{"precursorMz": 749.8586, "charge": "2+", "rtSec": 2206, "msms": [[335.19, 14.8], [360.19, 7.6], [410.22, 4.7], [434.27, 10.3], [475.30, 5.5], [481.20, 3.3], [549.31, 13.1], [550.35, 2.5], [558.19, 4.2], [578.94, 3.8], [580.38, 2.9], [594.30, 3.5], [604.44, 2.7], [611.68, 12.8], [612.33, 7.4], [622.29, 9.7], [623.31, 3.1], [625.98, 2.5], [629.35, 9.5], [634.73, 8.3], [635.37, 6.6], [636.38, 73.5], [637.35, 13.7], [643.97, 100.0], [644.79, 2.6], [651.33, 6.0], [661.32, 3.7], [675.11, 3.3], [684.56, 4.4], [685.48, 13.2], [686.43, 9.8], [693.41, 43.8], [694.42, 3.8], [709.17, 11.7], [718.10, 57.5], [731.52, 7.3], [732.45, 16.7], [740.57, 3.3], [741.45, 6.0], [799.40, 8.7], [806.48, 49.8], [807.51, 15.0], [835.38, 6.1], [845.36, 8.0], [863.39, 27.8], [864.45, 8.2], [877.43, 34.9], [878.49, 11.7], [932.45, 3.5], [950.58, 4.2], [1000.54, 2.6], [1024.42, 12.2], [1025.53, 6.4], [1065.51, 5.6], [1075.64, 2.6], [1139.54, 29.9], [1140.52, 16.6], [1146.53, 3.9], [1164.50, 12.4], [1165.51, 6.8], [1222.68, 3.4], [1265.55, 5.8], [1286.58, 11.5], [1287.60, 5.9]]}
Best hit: IVM[Oxidation]DM[Oxidation]AGISDVTSK, 0.99
Modifications: oxidation on M3 and oxidation on M5; Precursor error: -1.9 ppm; Cleavages seen: 10 of 13; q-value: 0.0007; Measured neutral mass: 1497.703 Da; Order not fixed by the main ion series: I1-V2, G7-I8, S13-K14
Assignments:
335.19  y3
360.19  b3
434.27  y4
475.30  b4
549.31  y5
550.35  y5 isotope
594.30  a5
622.29  b5
623.31  b5 isotope
636.38  y6
637.35  y6 isotope
643.97  y12^2+
693.41  b6 or y13^2+
731.52  y7-H2O
732.45  y7-NH3 or b7-H2O
806.48  y8
807.51  y8 isotope
835.38  a8
845.36  b8-H2O
863.39  b8
864.45  b8 isotope
877.43  y9
878.49  y9 isotope
932.45  b9-H2O
950.58  b9
1024.42  y10
1025.53  y10 isotope
1065.51  b10
1139.54  y11
1140.52  y11 isotope
1146.53  b11-H2O
1164.50  b11
1165.51  b11 isotope
1265.55  b12
1286.58  y12
1287.60  y12 isotope

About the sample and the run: The sample was digested using trypsin. Note that the data were acquired on LTQ Orbitrap Velos with CID fragmentation. The fragment scans are low resolution (about ±0.5 m/z).